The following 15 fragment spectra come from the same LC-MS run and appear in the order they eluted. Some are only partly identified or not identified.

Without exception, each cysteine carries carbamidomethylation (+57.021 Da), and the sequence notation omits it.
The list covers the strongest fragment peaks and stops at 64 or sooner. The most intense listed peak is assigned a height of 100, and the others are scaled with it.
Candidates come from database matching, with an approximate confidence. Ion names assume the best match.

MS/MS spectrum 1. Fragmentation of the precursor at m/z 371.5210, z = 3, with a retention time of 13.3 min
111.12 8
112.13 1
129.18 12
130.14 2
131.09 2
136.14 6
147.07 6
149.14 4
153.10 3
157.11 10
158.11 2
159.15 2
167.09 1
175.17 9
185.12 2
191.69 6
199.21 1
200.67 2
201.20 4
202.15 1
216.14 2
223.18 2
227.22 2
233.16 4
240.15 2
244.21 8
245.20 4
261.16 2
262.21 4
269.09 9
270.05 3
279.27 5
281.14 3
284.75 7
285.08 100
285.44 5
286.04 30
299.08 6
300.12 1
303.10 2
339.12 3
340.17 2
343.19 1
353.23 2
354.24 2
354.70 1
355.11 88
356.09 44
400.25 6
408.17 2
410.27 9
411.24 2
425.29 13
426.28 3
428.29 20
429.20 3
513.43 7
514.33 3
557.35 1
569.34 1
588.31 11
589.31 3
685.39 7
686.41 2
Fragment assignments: 175.17: y1 +R, 262.21: y2 +S, 425.29: y3 +Y, 588.31: y4 +Y, 685.39: y5 +P, 244.21: b2 +RS, 428.29: b4 +PS, 157.11: y1-H2O, 410.27: b4-H2O, 129.18: a1, 136.14: immonium Y, 429.20: b4 isotope, 589.31: y4 isotope, 686.41: y5 isotope
Putative IDs:
#1 RSPSPYYSR, 0.99
Mods: none | Matched intensity: 23%

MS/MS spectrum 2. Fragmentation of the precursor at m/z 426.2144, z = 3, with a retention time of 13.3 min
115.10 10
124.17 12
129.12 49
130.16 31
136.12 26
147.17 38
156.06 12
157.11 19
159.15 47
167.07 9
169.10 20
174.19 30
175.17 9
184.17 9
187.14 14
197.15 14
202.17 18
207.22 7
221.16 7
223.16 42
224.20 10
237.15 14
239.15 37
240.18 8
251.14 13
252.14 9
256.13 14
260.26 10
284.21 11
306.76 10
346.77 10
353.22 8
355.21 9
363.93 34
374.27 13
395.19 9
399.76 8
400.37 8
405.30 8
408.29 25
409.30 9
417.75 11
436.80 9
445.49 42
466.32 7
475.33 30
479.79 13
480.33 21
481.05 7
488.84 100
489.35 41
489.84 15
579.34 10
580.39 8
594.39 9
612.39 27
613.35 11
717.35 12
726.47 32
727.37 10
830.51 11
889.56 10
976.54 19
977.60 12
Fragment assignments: 147.17: y1 +K, 260.26: y2 +I, 374.27: y3 +N, 475.33: y4 +T, 612.39: y5 +H, 306.76: y5(2+), 726.47: y6 +N, 363.93: y6(2+), 889.56: y7 +Y, 445.49: y7(2+), 976.54: y8 +S, 488.84: y8(2+), 202.17: b2 +NS, 129.12: y1-H2O, 594.39: y5-H2O, 184.17: b2-H2O, 284.21: b3-NH3, 174.19: a2, 136.12: immonium Y, 613.35: y5 isotope, 727.37: y6 isotope, 977.60: y8 isotope
Putative IDs:
#1 NSVSYNHTNIK, 0.99
Mods: none | Matched intensity: 47% | Protein match: BCLAF1 and THRAP3 family member 3 (Bclaf3, A2AG58) | Location: 366-376 | Taxon: Mus musculus

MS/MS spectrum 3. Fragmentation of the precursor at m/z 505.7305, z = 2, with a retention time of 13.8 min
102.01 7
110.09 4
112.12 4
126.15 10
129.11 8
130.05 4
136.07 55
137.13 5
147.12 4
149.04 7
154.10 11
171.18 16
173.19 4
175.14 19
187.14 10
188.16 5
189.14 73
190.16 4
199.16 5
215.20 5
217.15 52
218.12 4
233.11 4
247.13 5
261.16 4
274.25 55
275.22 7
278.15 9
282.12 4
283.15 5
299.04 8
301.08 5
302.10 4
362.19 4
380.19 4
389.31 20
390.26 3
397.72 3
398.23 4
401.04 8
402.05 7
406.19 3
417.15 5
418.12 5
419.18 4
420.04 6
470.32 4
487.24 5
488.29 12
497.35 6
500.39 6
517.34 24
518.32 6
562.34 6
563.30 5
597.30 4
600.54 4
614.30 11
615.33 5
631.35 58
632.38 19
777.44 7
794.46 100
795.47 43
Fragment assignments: 175.14: y1 +R, 274.25: y2 +V, 389.31: y3 +D, 517.34: y4 +Q, 631.35: y5 +N, 794.46: y6 +Y, 217.15: b2 +SE, 380.19: b3 +Y, 500.39: y4-NH3, 614.30: y5-NH3, 777.44: y6-NH3, 199.16: b2-H2O, 362.19: b3-H2O, 189.14: a2, 136.07: immonium Y, 390.26: y3 isotope, 518.32: y4 isotope, 615.33: y5-NH3 isotope, 632.38: y5 isotope, 795.47: y6 isotope
Putative IDs:
#1 SEYNQDVR, 0.99
Mods: none | Matched intensity: 69% | Protein match: A-kinase anchor protein 17B (Akap17b, A2A3V1) | Location: 904-911 | Taxon: Mus musculus

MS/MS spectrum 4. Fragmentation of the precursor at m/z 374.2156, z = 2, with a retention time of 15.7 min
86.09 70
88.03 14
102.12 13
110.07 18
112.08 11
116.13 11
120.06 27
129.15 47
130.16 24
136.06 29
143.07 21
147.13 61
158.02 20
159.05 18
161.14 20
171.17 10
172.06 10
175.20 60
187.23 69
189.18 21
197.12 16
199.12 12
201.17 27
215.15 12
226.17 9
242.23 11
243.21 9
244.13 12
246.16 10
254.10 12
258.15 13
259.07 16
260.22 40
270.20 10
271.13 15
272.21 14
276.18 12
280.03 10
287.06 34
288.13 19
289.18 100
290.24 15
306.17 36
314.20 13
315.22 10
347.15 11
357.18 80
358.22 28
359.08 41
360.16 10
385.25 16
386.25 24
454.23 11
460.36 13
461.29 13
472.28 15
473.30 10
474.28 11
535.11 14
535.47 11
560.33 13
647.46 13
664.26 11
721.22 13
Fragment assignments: 147.13: y1 +K, 347.15: y3 +SI, 460.36: y4 +L, 187.23: b2 +EG, 129.15: y1-H2O, 242.23: y2-H2O, 270.20: b3-H2O, 102.12: a1, 260.22: y2 or a3, 86.09: immonium L/I
Putative IDs:
#1 EGTLSIK, 0.40
#2 SSLAELK, 0.40
#3 TSVALEK, 0.10

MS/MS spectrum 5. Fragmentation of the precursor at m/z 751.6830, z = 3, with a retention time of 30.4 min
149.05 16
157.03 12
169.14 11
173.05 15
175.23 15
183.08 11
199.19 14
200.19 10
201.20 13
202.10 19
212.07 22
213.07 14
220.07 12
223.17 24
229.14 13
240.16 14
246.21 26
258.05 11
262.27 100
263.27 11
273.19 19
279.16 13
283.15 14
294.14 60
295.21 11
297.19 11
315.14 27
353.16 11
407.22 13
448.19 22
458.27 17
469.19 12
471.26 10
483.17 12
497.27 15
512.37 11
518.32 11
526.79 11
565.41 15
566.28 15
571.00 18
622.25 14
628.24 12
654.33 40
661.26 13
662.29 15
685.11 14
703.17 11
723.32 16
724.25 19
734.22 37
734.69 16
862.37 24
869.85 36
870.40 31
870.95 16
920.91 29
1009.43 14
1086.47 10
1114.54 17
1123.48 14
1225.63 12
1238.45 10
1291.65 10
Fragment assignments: -
Putative IDs: unassigned

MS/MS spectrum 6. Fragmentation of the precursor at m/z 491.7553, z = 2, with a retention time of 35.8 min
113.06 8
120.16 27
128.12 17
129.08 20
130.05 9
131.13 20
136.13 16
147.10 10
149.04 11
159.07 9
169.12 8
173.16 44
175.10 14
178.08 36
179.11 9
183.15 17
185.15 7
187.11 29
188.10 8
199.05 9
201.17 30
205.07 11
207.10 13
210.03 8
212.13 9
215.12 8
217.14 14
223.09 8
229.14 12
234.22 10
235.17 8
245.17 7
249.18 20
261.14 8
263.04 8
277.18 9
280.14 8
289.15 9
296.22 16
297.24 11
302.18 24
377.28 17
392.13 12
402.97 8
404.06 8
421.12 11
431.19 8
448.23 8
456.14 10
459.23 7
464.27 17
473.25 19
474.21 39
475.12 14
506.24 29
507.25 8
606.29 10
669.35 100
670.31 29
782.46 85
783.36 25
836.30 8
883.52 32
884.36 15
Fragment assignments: 175.10: y1 +R, 377.28: y3 +AM, 506.24: y4 +E, 669.35: y5 +Y, 782.46: y6 +I, 883.52: y7 +T, 201.17: b2 +VT, 606.29: b5 +IYE, 289.15: y2-NH3, 183.15: b2-H2O, 296.22: b3-H2O, 459.23: b4-H2O, 173.16: a2, 136.13: immonium Y, 507.25: y4 isotope, 670.31: y5 isotope, 783.36: y6 isotope, 884.36: y7 isotope
Putative IDs:
#1 VTIYEAMR, 0.95
Mods: none | Matched intensity: 46% | Protein match: Plectin (Plec, Q9QXS1) | Location: 3513-3520 | Taxon: Mus musculus

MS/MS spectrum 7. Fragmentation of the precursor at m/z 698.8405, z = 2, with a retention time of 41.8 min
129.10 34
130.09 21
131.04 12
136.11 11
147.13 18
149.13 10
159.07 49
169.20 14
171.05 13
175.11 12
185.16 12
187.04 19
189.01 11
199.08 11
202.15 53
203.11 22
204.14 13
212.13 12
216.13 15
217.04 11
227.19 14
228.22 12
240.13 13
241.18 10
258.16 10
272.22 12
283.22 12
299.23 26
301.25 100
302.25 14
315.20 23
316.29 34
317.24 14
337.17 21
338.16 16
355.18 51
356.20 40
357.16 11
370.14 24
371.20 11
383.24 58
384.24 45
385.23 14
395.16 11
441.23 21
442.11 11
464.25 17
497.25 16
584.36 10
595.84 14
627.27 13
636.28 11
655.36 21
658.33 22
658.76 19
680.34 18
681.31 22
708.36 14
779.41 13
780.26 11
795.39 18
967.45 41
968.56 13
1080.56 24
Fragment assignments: 147.13: y1 +K, 204.14: y2 +G, 301.25: y3 +P, 464.25: y4 +Y, 708.36: y6 +PF, 355.18: y6(2+), 795.39: y7 +S, 967.45: y9 +GD, 1080.56: y10 +L, 189.01: b2 +TS, 129.10: y1-H2O, 283.22: y3-H2O, 171.05: b2-H2O, 299.23: b3-H2O, 584.36: b6-H2O, 136.11: immonium Y, 968.56: y9 isotope
Putative IDs:
#1 TSQLGDSPFYPGK, 0.99
Mods: none | Matched intensity: 32% | Protein match: Nuclear pore complex protein Nup153 (Nup153, E9Q3G8) | Location: 252-264 | Taxon: Mus musculus

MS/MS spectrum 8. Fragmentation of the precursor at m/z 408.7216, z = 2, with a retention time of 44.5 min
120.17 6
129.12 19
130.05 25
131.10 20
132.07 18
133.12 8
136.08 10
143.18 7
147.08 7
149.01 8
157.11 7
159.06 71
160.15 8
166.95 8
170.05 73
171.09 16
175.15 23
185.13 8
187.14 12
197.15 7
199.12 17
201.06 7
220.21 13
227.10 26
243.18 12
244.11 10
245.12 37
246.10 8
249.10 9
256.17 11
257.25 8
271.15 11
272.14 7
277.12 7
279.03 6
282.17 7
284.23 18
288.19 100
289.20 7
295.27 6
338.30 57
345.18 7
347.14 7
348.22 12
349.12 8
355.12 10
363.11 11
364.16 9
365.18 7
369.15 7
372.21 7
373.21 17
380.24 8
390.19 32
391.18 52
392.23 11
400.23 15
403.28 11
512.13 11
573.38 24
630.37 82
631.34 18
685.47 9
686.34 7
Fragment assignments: 175.15: y1 +R, 288.19: y2 +L, 403.28: y3 +D, 573.38: y5 +GL, 630.37: y6 +G, 157.11: y1-H2O, 271.15: y2-NH3, 631.34: y6 isotope
Putative IDs:
#1 WGGLDLR, 0.85
Mods: none | Matched intensity: 25% | Protein match: Splicing factor, arginine/serine-rich 19 (Scaf1, Q5U4C3) | Location: 470-476 | Taxon: Mus musculus

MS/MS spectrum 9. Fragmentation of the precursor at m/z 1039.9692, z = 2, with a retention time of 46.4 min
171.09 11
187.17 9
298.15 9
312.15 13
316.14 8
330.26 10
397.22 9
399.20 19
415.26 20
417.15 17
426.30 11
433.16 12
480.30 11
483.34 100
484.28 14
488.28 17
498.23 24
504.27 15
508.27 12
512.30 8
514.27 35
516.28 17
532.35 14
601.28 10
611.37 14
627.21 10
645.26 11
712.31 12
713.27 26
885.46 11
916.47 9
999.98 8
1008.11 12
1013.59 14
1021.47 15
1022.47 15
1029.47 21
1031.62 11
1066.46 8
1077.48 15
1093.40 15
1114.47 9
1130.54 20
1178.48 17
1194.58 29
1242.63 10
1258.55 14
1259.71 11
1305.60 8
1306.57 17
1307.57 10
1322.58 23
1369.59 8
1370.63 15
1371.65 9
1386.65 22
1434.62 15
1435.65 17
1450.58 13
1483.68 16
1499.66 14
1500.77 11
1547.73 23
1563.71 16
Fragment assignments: 426.30: y4, 483.34: y5 +G, 1093.40: y11, 1194.58: y12 +T, 1322.58: y13 +Q, 1450.58: y14 +Q, 1563.71: y15 +L, 330.26: b3 +TPM, 417.15: b4 +S, 516.28: b5 +V, 885.46: b8 +LQQ, 399.20: b4-H2O, 498.23: b5-H2O, 611.37: b6-H2O, 171.09: a2, 488.28: a5, 601.28: a6, 312.15: b3-H2O or y3-NH3, 484.28: y5 isotope
Putative IDs:
#1 TPMSVLQQTGGSM[+15.9949]M[+15.9949]DGPGPR, 0.85
Mods: oxidation on M13 and oxidation on M14 | Matched intensity: 38% | Protein match: Serine/arginine repetitive matrix protein 2 (Srrm2, Q8BTI8) | Location: 2096-2115 | Taxon: Mus musculus

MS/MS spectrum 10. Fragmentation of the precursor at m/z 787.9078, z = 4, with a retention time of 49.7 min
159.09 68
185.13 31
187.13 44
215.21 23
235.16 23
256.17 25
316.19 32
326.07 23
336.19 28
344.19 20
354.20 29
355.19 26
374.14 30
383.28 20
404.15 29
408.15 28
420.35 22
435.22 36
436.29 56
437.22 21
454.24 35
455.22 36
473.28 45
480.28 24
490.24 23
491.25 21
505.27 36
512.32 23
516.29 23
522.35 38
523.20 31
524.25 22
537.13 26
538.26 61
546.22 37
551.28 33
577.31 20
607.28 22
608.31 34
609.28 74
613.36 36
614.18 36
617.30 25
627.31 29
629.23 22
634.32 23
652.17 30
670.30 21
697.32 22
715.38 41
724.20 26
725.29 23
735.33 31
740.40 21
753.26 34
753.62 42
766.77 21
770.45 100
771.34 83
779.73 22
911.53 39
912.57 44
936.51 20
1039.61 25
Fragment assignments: 454.24: y4, 715.38: y7 +SSS, 911.53: y9 +PV, 1039.61: y10 +Q, 627.31: y12(2+) +TL, 670.30: y21(3+), 215.21: b2 +LT, 344.19: b3 +E, 546.22: b5 +DS, 436.29: y4-H2O, 697.32: y7-H2O, 326.07: b3-H2O, 629.23: b6-H2O, 187.13: a2, 316.19: a3, 437.22: y4-H2O isotope
Putative IDs:
#1 LTEDSTLQGVPSLGAGGSPQTLQPVSSSHVAK, 0.90
Mods: none | Matched intensity: 23% | Protein match: CLOCK-interacting pacemaker (Cipc, Q8R0W1) | Location: 255-286 | Taxon: Mus musculus

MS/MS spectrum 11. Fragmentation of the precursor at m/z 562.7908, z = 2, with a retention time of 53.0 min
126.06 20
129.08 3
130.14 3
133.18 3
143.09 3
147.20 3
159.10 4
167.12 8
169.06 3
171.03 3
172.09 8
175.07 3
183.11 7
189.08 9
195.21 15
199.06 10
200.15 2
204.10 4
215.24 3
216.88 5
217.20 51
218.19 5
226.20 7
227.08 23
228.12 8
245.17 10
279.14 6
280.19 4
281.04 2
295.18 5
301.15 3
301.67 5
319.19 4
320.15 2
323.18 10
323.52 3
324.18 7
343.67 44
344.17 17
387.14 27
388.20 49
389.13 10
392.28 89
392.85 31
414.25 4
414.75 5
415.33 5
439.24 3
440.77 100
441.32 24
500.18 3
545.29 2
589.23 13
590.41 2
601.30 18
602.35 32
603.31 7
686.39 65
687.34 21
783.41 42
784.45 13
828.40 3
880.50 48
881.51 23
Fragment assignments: 175.07: y1 +R, 589.23: y4 +PMW, 295.18: y4(2+), 686.39: y5 +P, 343.67: y5(2+), 783.41: y6 +P, 392.28: y6(2+), 880.50: y7 +P, 440.77: y7(2+), 245.17: b2 +ML, 439.24: b4 +PP, 227.08: b2-H2O, 217.20: a2, 159.10: immonium W, 590.41: y4 isotope, 687.34: y5 isotope, 784.45: y6 isotope, 881.51: y7 isotope
Putative IDs:
#1 MLPPPPMWR, 0.80

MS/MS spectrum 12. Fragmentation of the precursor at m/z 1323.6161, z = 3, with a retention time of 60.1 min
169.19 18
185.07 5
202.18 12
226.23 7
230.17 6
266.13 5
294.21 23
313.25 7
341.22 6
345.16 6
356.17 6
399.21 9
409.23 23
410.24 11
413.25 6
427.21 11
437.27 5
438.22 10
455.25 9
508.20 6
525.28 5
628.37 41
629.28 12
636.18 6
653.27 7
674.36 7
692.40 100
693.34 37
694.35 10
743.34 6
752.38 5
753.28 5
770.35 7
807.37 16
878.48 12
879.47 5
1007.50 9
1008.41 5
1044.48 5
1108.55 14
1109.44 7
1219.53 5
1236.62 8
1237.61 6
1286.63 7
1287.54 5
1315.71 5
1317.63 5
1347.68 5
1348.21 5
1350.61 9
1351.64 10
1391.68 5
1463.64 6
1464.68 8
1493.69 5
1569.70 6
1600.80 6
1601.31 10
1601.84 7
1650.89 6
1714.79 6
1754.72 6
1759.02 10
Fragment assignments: 294.21: y2 +M[+15.9949]K, 409.23: y3 +D, 508.20: y4 +V, 692.40: y6 +PS, 807.37: y7 +D, 878.48: y8 +A, 1007.50: y9 +E, 1108.55: y10 +T, 1236.62: y11 +Q, 1350.61: y12 +N, 1463.64: y13 +L, 1754.72: y16 +GSF, 202.18: b2 +NS, 356.17: b4 +GP, 455.25: b5 +V, 770.35: b8 +SEV, 1601.84: b16, 674.36: y6-H2O, 1219.53: y11-NH3, 185.07: b2-NH3, 437.27: b5-H2O, 438.22: b5-NH3, 525.28: b6-NH3, 653.27: b7-H2O, 752.38: b8-H2O, 427.21: a5, 1317.63: prec-H2O(3+), 693.34: y6 isotope, 879.47: y8 isotope, 1008.41: y9 isotope, 1109.44: y10 isotope, 1237.61: y11 isotope, 1351.64: y12 isotope
Putative IDs:
#1 NSGPVSEVNTGFSPEVKEELNGSFLNQTEADPSVDM[+15.9949]K, 0.99
Mods: oxidation on M36 | Matched intensity: 61% | Protein match: Serine/arginine repetitive matrix protein 2 (Srrm2, Q8BTI8) | Location: 1293-1329 | Taxon: Mus musculus

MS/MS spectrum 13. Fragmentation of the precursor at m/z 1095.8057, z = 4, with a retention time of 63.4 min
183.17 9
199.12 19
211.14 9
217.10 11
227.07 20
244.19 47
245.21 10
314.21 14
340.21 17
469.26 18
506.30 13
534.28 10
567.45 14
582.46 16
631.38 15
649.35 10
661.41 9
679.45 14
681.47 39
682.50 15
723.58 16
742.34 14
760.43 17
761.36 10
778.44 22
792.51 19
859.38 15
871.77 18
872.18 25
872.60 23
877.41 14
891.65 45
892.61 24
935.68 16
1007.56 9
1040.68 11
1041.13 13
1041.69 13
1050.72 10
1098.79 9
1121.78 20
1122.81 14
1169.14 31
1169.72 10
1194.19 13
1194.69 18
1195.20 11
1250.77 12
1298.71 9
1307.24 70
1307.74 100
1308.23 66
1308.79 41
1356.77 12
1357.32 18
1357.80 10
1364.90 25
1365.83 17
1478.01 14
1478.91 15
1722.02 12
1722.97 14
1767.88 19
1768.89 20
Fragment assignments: 244.19: y2 +PK, 567.45: y5 +PLL, 723.58: y6 +R, 935.68: y8 +LV, 1050.72: y9 +D, 1121.78: y10 +A, 1250.77: y11 +E, 1364.90: y12 +N, 1722.02: y15 +DEI, 1040.68: y19(2+), 1194.19: y22(2+) +SGY, 1307.24: y24(2+) +PE, 872.18: y24(3+), 1356.77: y25(2+) +V, 1098.79: y30(3+), 217.10: b2 +ES, 649.35: b6, 877.41: b8 +EV, 1767.88: b16, 340.21: y3-NH3, 199.12: b2-H2O, 859.38: b8-H2O, 778.44: b14(2+) or b7, 1478.01: y13 or y27(2+), 1122.81: y10 isotope, 1365.83: y12 isotope, 1768.89: b16 isotope
Putative IDs:
#1 ESSEDTEVPLPNKEIVPESGYSASIDEINEADLVRPLLPK, 0.99
Mods: none | Matched intensity: 40% | Protein match: Protein SON (Son, Q9QX47) | Location: 1726-1765 | Taxon: Mus musculus

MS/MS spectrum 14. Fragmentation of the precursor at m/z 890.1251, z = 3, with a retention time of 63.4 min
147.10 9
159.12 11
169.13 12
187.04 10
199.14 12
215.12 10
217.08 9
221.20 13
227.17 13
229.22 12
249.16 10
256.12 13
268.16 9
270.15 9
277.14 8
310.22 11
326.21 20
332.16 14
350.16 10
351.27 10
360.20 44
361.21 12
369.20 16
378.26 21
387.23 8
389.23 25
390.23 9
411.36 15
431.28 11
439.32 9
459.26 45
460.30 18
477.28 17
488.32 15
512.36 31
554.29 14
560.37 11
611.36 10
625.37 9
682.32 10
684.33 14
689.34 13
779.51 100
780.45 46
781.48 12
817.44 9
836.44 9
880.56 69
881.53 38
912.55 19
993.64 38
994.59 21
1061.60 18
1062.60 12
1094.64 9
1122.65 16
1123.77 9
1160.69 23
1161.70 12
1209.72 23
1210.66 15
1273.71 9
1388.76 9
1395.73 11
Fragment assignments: -
Putative IDs: no peptide assigned

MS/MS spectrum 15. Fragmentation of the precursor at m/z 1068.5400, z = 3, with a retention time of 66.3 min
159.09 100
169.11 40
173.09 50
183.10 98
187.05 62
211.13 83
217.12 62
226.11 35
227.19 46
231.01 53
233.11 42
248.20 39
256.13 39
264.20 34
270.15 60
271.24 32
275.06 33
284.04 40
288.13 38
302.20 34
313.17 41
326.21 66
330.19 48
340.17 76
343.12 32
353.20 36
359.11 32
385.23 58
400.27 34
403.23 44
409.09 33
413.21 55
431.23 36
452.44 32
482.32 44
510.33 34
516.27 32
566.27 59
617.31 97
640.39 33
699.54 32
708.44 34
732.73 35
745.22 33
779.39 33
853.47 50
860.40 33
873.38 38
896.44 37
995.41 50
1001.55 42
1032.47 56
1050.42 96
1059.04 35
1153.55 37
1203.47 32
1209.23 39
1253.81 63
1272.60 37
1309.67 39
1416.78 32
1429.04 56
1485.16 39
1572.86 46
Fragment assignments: -
Putative IDs: not identified

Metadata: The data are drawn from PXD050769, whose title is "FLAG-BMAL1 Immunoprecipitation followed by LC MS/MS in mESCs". In terms of species, the sample is from Mus musculus. The protease used was trypsin. The spectra come from LTQ Orbitrap, and fragmentation was by HCD. Fragments were measured at unit resolution, so match them within 0.5 m/z.